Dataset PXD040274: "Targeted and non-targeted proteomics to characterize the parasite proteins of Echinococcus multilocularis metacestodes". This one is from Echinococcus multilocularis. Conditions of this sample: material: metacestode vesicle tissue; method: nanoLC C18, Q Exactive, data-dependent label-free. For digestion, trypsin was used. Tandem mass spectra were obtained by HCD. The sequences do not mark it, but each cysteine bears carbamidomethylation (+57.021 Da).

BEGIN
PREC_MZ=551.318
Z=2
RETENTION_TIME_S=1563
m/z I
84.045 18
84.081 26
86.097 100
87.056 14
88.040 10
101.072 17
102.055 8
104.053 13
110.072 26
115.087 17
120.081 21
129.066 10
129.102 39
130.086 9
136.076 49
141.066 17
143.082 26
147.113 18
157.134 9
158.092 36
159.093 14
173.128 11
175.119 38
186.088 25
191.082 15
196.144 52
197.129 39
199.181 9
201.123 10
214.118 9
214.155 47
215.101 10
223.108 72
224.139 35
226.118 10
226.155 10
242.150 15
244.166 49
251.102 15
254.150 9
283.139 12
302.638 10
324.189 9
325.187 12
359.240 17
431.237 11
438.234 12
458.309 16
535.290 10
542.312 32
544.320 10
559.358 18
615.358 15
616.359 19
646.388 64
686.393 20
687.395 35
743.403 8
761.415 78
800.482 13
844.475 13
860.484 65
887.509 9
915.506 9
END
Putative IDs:
1) QLVDSTVALR | firm, 99%
Theoretical neutral mass: 1100.6190 Da; Share of listed intensity explained: 44%; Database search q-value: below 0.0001; From protein: Thyroid hormone receptor interactor 10 (EmuJ_000125900, A0A087VYS2); Organism: Echinococcus multilocularis
Fragment ions:
* 84.045 = immonium Q-17
* 86.097 = immonium L/I
* 88.040 = immonium D
* 101.072 = a1
* 158.092 = y1-17
* 173.128 = int. TV-28
* 175.119 = y1
* 201.123 = int. TV
* 214.155 = a2
* 215.101 = int. VD
* 224.139 = b2-18
* 242.150 = b2
* 324.189 = b3-17
* 359.240 = y3
* 438.234 = b4-18
* 458.309 = y4
* 542.312 = precursor-18^2+
* 559.358 = y5
* 646.388 = y6
* 761.415 = y7
* 860.484 = y8